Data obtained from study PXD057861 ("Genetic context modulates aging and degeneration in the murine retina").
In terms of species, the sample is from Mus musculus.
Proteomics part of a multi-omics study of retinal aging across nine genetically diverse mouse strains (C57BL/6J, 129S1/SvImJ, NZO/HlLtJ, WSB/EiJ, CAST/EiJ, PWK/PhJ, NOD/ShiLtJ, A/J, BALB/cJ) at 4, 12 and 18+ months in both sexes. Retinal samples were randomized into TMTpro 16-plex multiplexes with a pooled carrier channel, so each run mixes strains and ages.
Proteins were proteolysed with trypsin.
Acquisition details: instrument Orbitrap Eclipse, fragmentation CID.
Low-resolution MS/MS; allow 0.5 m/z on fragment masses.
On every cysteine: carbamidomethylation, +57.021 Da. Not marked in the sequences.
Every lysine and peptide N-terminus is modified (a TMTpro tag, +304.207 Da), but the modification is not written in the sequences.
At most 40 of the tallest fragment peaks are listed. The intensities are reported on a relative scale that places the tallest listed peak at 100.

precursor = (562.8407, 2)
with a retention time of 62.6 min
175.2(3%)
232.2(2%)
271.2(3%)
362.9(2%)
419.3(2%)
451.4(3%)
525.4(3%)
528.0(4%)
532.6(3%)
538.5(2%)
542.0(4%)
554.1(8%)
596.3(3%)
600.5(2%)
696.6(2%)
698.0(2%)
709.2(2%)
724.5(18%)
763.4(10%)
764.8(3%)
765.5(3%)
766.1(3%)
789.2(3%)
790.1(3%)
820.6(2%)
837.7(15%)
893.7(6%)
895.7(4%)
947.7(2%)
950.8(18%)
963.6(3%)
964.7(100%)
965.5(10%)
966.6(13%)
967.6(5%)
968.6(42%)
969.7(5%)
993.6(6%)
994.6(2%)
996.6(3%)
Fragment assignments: 724.5: b4, 950.8: b6, 837.7: b5, 763.4: y6, 554.1: precursor-H2O++, 271.2: y2-NH3, 596.3: b3, 175.2: y1, 525.4: b2, 820.6: b5-NH3, 600.5: y5
Ranked matches: {"GYAQILR": "almost certain, 99%"}
PTMs: only the fixed ones
Molecular formula: C45[13C]7H86N12[15N]2O13
Theoretical neutral mass: 1123.6674 Da
Matched intensity: 26%
Bond coverage: 6 of 6
Protein: Aconitate hydratase, mitochondrial (Aco2, Q99KI0)
Location: 431-437
Species: Mus musculus
Residues whose order the peaks leave open: none